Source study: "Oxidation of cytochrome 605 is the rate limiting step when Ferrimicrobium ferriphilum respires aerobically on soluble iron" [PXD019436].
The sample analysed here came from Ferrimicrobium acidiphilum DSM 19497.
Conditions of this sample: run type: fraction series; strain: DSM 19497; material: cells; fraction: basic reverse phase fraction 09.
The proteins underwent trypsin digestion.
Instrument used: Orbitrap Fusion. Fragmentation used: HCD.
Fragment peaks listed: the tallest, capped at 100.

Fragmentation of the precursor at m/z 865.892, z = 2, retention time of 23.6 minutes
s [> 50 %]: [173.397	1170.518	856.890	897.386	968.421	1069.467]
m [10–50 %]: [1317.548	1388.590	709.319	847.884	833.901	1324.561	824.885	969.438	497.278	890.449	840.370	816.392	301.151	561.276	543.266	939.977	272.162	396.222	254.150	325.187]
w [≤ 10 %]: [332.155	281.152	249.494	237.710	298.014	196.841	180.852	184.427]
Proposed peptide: LGTAAM(ox)TTAGMSTDQMK
Probability correct: 99%
Mods: oxidation on M6; Formula: C68H119N19O27S3; Explained intensity: 66%; Bond coverage: 9 of 16; From protein: Serine hydroxymethyltransferase (glyA, A0A0D8FYN4); Position in protein: 372-388; Neutral mass: 1729.769 Da
Marked peaks:
ion	m/z
y6	709.319
y7	840.370
y8	897.386
y9	968.421
y10	1069.467
y11	1170.518
y12	1317.548
y13	1388.590
b3	272.162
b6	561.276
b3-H2O	254.150
b4-H2O	325.187
b5-H2O	396.222
b6-H2O	543.266
b9-H2O	816.392
parent-CH4SO++	833.901
parent-H2O++	856.890
int GTAA	301.151